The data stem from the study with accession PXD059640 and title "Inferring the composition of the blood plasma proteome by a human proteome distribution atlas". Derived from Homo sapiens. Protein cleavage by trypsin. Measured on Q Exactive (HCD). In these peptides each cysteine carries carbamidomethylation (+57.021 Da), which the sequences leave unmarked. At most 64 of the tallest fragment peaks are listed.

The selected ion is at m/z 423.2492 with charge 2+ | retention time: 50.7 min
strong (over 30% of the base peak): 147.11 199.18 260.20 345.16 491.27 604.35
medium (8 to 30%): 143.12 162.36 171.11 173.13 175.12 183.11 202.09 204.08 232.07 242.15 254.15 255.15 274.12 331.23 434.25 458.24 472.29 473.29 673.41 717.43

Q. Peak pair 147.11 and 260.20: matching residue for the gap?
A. The distance between the peaks is 113.09, which fits the residue mass of leucine or isoleucine (L/I), 113.08.

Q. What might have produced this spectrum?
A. GALICALK
ID confidence: 99%

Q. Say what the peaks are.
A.
- y(1), 147.11
- y(2), 260.20
- y(3), 331.23
- y(4), 491.27
- y(5), 604.35
- y(6), 717.43
- b(3), 242.15
- int ICA, 345.16
- int ALIC, 458.24

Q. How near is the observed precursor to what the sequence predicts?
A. We calculate m/z 423.2493, so the error is -0.3 ppm.